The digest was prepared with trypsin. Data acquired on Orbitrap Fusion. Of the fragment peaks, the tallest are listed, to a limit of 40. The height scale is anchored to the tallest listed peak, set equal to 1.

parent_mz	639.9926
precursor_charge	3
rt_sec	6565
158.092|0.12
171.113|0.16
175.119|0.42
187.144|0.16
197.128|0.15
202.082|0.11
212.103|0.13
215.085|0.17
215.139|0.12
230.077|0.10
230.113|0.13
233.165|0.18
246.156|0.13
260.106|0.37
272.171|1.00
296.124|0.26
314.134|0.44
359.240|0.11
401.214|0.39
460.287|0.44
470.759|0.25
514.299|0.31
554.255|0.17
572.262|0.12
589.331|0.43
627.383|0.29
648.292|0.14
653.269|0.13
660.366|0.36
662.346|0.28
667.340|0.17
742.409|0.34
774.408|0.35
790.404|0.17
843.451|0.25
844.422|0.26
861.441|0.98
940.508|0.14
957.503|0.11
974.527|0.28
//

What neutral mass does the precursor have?
Result 1916.956 Da; calc: (m/z − 1.00728) × 3.

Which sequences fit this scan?
GAMLTQDNLLSNAETLAR
P(correct): 0.99
Runners-up: none

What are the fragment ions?
y1-NH3 at 158.092 | y1 at 175.119 | int LT-CO at 187.144 | int LT-H2O at 197.128 | int SN at 202.082 | int TQ-H2O at 212.103 | int LT at 215.139 | int DN at 230.077 | int TQ at 230.113 | y2 at 246.156 | b3 at 260.106 | y3 at 359.240 | y4 at 460.287 | y5 at 589.331 | y6 at 660.366 | y7 at 774.408 | y8-NH3 at 844.422 | y8 at 861.441 | y9-NH3 at 957.503 | y9 at 974.527

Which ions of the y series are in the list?
y1, y2, y3, y4, y5, y6, y7, y8 and y9.

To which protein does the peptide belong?
Long-chain-fatty-acid--CoA ligase, putative (SPOA0282, Q5LKU7, Ruegeria pomeroyi), residues 172 to 189.